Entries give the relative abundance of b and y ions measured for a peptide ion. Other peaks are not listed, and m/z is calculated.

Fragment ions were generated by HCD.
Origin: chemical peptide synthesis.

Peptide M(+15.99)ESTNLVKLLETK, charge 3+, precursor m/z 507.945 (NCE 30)
1057.662 -> 0.04 [y9+]
943.619 -> 0.07 [y8+]
830.535 -> 0.23 [y7+]
791.360 -> 0.06 [b7+]
731.466 -> 0.76 [y6+]
692.292 -> 0.15 [b6+]
687.896 -> 0.30 [y12++]
623.374 -> 0.98 [y11++]
603.371 -> 0.57 [y5+]
579.858 -> 0.26 [y10++]
579.208 -> 0.08 [b5+]
529.334 -> 0.13 [y9++]
516.773 -> 0.07 [b9++]
490.287 -> 0.34 [y4+]
472.313 -> 0.13 [y8++]
415.771 -> 0.19 [y7++]
377.203 -> 0.14 [y3+]
366.237 -> 0.30 [y6++]
364.117 -> 0.05 [b3+]
277.085 -> 0.18 [b2+]
248.160 -> 1.00 [y2+]
147.113 -> 0.28 [y1+]

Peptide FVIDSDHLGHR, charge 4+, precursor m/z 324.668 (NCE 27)
936.428 -> 0.03 [y8+]
821.401 -> 0.04 [y7+]
734.369 -> 0.05 [y6+]
619.342 -> 0.13 [y5+]
525.260 -> 0.16 [y9++]
482.283 -> 0.39 [y4+]
468.718 -> 1.00 [y8++]
411.204 -> 0.36 [y7++]
369.199 -> 0.54 [y3+]
367.688 -> 0.11 [y6++]
350.509 -> 0.01 [y9+++]
312.178 -> 0.08 [y2+]
310.175 -> 0.36 [y5++]
247.144 -> 0.08 [b2+]
241.645 -> 0.02 [y4++]
207.119 -> 0.03 [y5+++]
185.103 -> 0.01 [y3++]
175.119 -> 0.25 [y1+]
156.593 -> 0.01 [y2++]

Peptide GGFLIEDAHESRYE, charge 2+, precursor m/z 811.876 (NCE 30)
1361.633 -> 0.08 [y11+]
1248.549 -> 0.60 [y10+]
1156.527 -> 0.02 [b11+]
1135.465 -> 1.00 [y9+]
1069.495 -> 0.08 [b10+]
1006.422 -> 0.52 [y8+]
940.452 -> 0.08 [b9+]
891.396 -> 0.52 [y7+]
820.358 -> 0.46 [y6+]
783.365 -> 0.04 [y13++]
754.854 -> 0.11 [y12++]
738.349 -> 0.08 [b13++]
732.356 -> 0.03 [b7+]
683.299 -> 0.30 [y5+]
681.320 -> 0.30 [y11++]
656.818 -> 0.13 [b12++]
624.778 -> 0.38 [y10++]
617.329 -> 0.04 [b6+]
568.236 -> 0.15 [y9++]
554.257 -> 0.33 [y4+]
503.715 -> 0.07 [y8++]
488.287 -> 0.14 [b5+]
467.225 -> 0.07 [y3+]
446.201 -> 0.05 [y7++]
375.203 -> 0.82 [b4+]
311.124 -> 0.03 [y2+]
262.119 -> 0.98 [b3+]
148.060 -> 0.03 [y1+]

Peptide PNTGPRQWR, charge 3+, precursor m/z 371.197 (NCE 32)
507.765 -> 1.00 [y8++]
489.257 -> 0.13 [y3+]
450.744 -> 0.35 [y7++]
400.220 -> 0.13 [y6++]
371.709 -> 0.12 [y5++]
361.198 -> 0.11 [y2+]
313.151 -> 0.02 [b3+]
212.103 -> 0.13 [b2+]
175.119 -> 0.61 [y1+]

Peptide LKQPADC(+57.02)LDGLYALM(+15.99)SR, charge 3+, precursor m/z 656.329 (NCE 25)
1211.609 -> 0.16 [b11+]
1154.587 -> 0.06 [y10+]
1098.525 -> 0.30 [b10+]
1041.503 -> 0.49 [y9+]
926.476 -> 0.19 [y8+]
869.455 -> 0.17 [y7+]
799.371 -> 0.31 [y14++]
756.371 -> 1.00 [y6+]
723.358 -> 0.08 [b13++]
687.840 -> 0.06 [b12++]
657.813 -> 0.07 [y11++]
653.362 -> 0.06 [b6+]
593.308 -> 0.96 [y5+]
549.766 -> 0.06 [b10++]
522.270 -> 0.55 [y4+]
463.742 -> 0.07 [y8++]
435.231 -> 0.12 [y7++]
409.186 -> 0.18 [y3+]
407.200 -> 0.07 [b7++]
378.689 -> 0.29 [y6++]
370.245 -> 0.22 [b3+]
297.157 -> 0.11 [y5++]
242.186 -> 0.20 [b2+]
175.119 -> 0.35 [y1+]

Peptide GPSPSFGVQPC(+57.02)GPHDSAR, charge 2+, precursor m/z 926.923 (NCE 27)
1698.765 -> 0.04 [y16+]
1611.733 -> 0.07 [y15+]
1520.659 -> 0.06 [b15+]
1427.648 -> 0.11 [y13+]
1280.580 -> 0.33 [y12+]
1223.559 -> 0.10 [y11+]
1124.490 -> 0.27 [y10+]
996.432 -> 1.00 [y9+]
898.413 -> 0.04 [y17++]
857.415 -> 0.20 [b9+]
849.886 -> 0.15 [y16++]
806.370 -> 0.94 [y15++]
739.348 -> 0.07 [y7+]
729.357 -> 0.11 [b8+]
714.328 -> 0.08 [y13++]
682.327 -> 0.06 [y6+]
573.267 -> 0.07 [b6+]
448.215 -> 0.02 [y4+]
333.188 -> 0.15 [y3+]
242.114 -> 0.02 [b3+]
175.119 -> 0.07 [y1+]
155.081 -> 0.04 [b2+]

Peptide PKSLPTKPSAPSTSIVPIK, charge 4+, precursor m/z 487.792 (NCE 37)
1007.588 -> 0.05 [b10+]
844.514 -> 0.04 [y8+]
757.482 -> 0.06 [y7+]
752.466 -> 0.04 [b7+]
656.434 -> 0.17 [y6+]
624.372 -> 0.04 [b6+]
596.340 -> 0.04 [b12++]
569.402 -> 0.09 [y5+]
552.824 -> 0.02 [b11++]
550.322 -> 0.03 [y11++]
504.298 -> 0.25 [b10++]
456.318 -> 0.35 [y4+]
426.271 -> 0.16 [b4+]
376.737 -> 0.02 [b7++]
357.250 -> 1.00 [y3+]
313.187 -> 0.09 [b3+]
260.197 -> 0.14 [y2+]
226.155 -> 0.21 [b2+]
179.128 -> 0.03 [y3++]
157.097 -> 0.07 [b3++]
147.113 -> 0.35 [y1+]

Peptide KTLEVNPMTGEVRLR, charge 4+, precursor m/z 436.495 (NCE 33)
961.525 -> 0.02 [y8+]
830.484 -> 0.04 [y7+]
729.437 -> 0.02 [y6+]
685.388 -> 0.11 [b6+]
586.814 -> 0.07 [y10++]
571.345 -> 0.15 [b5+]
543.373 -> 0.04 [y4+]
529.792 -> 1.00 [y9++]
481.266 -> 0.48 [y8++]
472.277 -> 0.29 [b4+]
415.746 -> 0.77 [y7++]
391.724 -> 0.01 [b7++]
365.222 -> 0.13 [y6++]
353.531 -> 0.28 [y9+++]
343.234 -> 0.04 [b3+]
343.198 -> 0.02 [b6++]
336.711 -> 0.01 [y5++]
321.180 -> 0.02 [y8+++]
288.203 -> 0.09 [y2+]
272.190 -> 0.20 [y4++]
230.150 -> 0.03 [b2+]
175.119 -> 0.35 [y1+]

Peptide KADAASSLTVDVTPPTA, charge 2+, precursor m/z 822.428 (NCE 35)
1259.648 -> 0.02 [b13+]
1158.600 -> 0.03 [b12+]
1059.532 -> 0.07 [b11+]
944.505 -> 0.03 [b10+]
845.436 -> 0.04 [b9+]
744.389 -> 0.06 [b8+]
631.305 -> 0.02 [b7+]
544.273 -> 0.02 [b6+]
486.256 -> 0.03 [y5+]
457.241 -> 0.03 [b5+]
423.222 -> 0.02 [b9++]
386.203 -> 0.10 [b4+]
385.208 -> 1.00 [y4+]
315.166 -> 0.02 [b3+]
288.155 -> 0.26 [y3+]
200.139 -> 0.03 [b2+]
191.103 -> 0.05 [y2+]

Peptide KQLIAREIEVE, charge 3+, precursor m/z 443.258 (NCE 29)
1081.636 -> 0.12 [b9+]
952.594 -> 0.01 [b8+]
839.510 -> 0.02 [b7+]
590.856 -> 0.25 [b10++]
541.322 -> 1.00 [b9++]
483.329 -> 0.02 [b4+]
476.801 -> 0.21 [b8++]
420.259 -> 0.10 [b7++]
370.245 -> 0.04 [b3+]
355.737 -> 0.01 [b6++]
257.161 -> 0.03 [b2+]
247.129 -> 0.12 [y2+]
148.060 -> 0.87 [y1+]

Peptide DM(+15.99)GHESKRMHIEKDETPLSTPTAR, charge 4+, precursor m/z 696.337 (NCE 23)
970.933 -> 0.38 [b16++]
920.409 -> 0.11 [b15++]
842.473 -> 0.42 [y8+]
780.363 -> 0.35 [b20+++]
746.681 -> 0.27 [b19+++]
745.420 -> 0.10 [y7+]
717.670 -> 0.66 [b18+++]
679.975 -> 0.29 [b17+++]
647.625 -> 0.99 [b16+++]
632.336 -> 0.71 [y6+]
613.942 -> 0.09 [b15+++]
545.304 -> 0.27 [y5+]
472.264 -> 0.15 [y9++]
444.257 -> 0.48 [y4+]
421.740 -> 1.00 [y8++]
222.632 -> 0.11 [y4++]
175.119 -> 0.08 [y1+]

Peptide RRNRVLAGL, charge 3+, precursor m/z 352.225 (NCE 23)
462.286 -> 1.00 [b8++]
433.775 -> 0.31 [b7++]
398.257 -> 0.11 [b6++]
292.180 -> 0.07 [b4++]
260.160 -> 0.05 [y3+]
189.123 -> 0.40 [y2+]
157.108 -> 0.04 [b2++]
132.102 -> 0.50 [y1+]

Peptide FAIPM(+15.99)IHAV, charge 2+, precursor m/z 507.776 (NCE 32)
867.476 -> 0.04 [y8+]
796.439 -> 0.11 [y7+]
683.354 -> 1.00 [y6+]
586.302 -> 0.06 [y5+]
439.266 -> 0.09 [y4+]
398.723 -> 0.06 [y7++]
342.181 -> 0.33 [y6++]
332.197 -> 0.03 [b3+]
326.182 -> 0.25 [y3+]
219.113 -> 0.79 [b2+]
189.123 -> 0.03 [y2+]
118.086 -> 0.02 [y1+]